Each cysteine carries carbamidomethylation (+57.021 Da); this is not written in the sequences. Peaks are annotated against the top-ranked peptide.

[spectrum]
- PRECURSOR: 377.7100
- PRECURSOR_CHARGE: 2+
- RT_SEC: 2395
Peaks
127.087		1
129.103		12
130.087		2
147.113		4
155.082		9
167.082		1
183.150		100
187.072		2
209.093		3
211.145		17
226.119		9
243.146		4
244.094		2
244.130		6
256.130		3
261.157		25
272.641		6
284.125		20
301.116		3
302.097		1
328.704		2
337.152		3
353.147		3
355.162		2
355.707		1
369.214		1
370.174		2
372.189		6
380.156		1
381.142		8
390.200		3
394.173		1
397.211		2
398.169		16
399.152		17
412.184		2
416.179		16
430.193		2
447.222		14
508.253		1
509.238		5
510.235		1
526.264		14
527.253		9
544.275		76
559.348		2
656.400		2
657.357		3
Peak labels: {"y1": 147.113, "y2": 261.157, "y3": 390.200, "y4": 447.222, "y5": 544.275, "y5^2": 272.641, "y6": 657.357, "b2": 211.145, "y1-18": 129.103, "y1-17": 130.087, "y2-18": 243.146, "y2-17": 244.130, "y3-18": 372.189, "y4-17": 430.193, "y5-18": 526.264, "y5-17": 527.253, "a2": 183.150, "internal PG-28": 127.087, "internal PG": 155.082, "internal GE": 187.072, "internal EN": 244.094, "internal PGE": 284.125, "internal GEN": 301.116, "internal LPGE": 397.211, "internal PGEN": 398.169}
First choice: PLPGENK (0.99)
Modified residues: none
Molecular formula: C33H55N9O11
Calculated monoisotopic mass: 753.4021 Da
Intensity explained: 80%
From protein: WD repeat-containing protein 44 (WDR44, Q5JSH3)
Position in protein: 750-756
Precursor neutral mass: 753.405 Da
Residues whose order the peaks leave open: none

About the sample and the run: Organism: Homo sapiens. Method used for fragmentation: HCD.